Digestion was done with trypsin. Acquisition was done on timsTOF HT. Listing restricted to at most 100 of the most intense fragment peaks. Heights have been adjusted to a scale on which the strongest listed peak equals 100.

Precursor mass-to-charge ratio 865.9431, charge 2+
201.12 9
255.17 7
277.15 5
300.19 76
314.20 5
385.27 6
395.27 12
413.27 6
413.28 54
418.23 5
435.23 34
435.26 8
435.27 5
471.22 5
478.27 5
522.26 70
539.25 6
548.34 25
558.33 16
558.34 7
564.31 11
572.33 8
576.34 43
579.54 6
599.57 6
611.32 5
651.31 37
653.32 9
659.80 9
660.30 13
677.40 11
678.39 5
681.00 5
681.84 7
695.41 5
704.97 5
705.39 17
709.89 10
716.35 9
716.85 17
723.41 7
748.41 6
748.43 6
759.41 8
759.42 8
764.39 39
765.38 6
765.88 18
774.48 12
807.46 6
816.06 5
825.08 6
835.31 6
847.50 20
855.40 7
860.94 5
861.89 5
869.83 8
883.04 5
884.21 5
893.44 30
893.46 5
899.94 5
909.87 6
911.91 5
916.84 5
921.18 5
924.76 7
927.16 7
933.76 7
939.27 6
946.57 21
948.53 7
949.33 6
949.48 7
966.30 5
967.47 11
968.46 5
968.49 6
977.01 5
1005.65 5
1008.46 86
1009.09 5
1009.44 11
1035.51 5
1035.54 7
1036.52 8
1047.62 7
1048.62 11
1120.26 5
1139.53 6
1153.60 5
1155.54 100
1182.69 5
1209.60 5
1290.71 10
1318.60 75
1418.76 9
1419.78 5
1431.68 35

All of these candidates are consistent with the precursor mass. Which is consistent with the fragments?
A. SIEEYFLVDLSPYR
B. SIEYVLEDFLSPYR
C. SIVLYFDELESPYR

C = SIVLYFDELESPYR.

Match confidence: very high
Peaks accounted for: 1155.54 is y9, 1008.46 is y8, 300.19 is b3, 1318.60 is y10, 522.26 is y4, 413.28 is b4, 576.34 is b5, 764.39 is y6, 651.31 is y5, 1431.68 is y11, 435.23 is y3, 893.44 is y7, 548.34 is a5, 765.88 is y12(2+), 705.39 is b6-18, 558.33 is b5-18, 660.30 is y10(2+) isotope, 395.27 is b4-18, 967.47 is b8, 716.35 is y11(2+), 201.12 is b2, 659.80 is y10(2+), 723.41 is b6, 949.48 is b8-18, 539.25 is internal-LYFD, 1209.60 is b10, 695.41 is a6